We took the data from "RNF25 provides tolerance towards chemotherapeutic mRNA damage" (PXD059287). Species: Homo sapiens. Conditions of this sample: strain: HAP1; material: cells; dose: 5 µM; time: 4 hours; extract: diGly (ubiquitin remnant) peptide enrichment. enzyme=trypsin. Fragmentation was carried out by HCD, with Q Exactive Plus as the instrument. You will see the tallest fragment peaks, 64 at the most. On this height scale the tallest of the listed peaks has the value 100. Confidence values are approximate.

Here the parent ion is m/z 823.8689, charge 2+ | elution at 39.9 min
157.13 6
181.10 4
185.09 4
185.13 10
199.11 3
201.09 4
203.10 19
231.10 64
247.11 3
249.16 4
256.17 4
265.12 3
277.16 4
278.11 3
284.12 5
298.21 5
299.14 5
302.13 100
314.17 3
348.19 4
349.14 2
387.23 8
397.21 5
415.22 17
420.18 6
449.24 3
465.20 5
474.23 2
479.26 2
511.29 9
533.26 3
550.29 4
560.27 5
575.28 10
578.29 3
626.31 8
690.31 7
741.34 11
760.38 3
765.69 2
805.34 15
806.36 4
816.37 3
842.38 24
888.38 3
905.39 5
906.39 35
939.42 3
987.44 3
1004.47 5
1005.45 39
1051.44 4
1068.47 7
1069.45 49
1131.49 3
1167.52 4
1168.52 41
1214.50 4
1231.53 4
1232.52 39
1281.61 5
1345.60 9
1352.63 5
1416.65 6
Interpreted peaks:
302.13 → b3
231.10 → b2
1069.45 → y9
1168.52 → y10-CH4SO
1005.45 → y9-CH4SO
1232.52 → y10
906.39 → y8
842.38 → b7
203.10 → a2
415.22 → b4
805.34 → y7
741.34 → b6
575.28 → y5
185.13 → y1
1345.60 → y11
511.29 → y5-CH4SO
626.31 → y6-CH4SO
387.23 → a4
690.31 → y6
1416.65 → y12
1352.63 → y12-CH4SO
1281.61 → y11-CH4SO
397.21 → b4-H2O
284.12 → b3-H2O
560.27 → b5-H2O
1051.44 → y9-H2O
348.19 → int ALY
1214.50 → y10-H2O
277.16 → int LY
550.29 → a5
256.17 → y2
201.09 → int EA
249.16 → int LY-CO
578.29 → b5
265.12 → int YT
247.11 → int YT-H2O
888.38 → y8-H2O
474.23 → y4
Possible identities:
1) TEALYYTDDTAM[Oxidation]AR[Label:13C(6)15N(4)] - 99%
Calculated mass: 1645.7169 Da; Error: +3.8 ppm; Bonds covered: 11 of 13; Protein match: ADP-ribosylhydrolase ARH3 (ADPRS, Q9NX46); Precursor neutral mass: 1645.723 Da